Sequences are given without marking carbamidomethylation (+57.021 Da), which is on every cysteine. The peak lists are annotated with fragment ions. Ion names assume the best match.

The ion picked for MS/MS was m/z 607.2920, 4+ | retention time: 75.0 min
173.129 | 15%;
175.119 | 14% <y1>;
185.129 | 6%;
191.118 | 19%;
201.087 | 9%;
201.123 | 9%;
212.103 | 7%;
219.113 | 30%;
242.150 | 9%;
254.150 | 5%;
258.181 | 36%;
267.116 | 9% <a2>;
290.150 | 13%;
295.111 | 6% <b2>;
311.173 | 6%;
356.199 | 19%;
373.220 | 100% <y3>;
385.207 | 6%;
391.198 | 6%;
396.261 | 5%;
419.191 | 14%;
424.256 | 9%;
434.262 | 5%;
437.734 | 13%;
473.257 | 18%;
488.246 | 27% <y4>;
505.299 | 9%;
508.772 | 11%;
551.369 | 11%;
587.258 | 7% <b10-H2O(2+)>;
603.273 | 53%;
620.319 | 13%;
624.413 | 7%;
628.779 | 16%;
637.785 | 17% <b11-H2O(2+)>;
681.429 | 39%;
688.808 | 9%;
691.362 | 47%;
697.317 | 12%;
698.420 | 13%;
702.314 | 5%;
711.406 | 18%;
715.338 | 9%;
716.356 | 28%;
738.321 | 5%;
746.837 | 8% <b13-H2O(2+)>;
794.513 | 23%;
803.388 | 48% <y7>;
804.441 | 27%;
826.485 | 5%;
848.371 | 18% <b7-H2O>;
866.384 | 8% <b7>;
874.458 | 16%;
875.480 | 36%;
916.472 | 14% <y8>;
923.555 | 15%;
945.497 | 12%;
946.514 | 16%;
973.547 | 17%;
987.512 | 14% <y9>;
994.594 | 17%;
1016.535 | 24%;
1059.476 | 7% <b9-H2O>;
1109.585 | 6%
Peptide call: MYVHTSFPNNTFALDLSDPTR
How sure: 90%
Modified residues: none | Calculated monoisotopic mass: 2425.1372 Da | Error: +0.7 ppm | Share of listed intensity explained: 28% | Bond coverage: 8 of 20 | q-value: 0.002 | Protein: Methanol dehydrogenase (LMG27198_46080, A0A9W6LUK1) | Position in protein: 92-112 | Neutral mass: 2425.139 Da

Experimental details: Sample origin: Methylocystis hydrogenophila. Conditions of this sample: strain: SC2; material: cells. The proteins had been digested by trypsin. For these measurements the instrument was Q Exactive.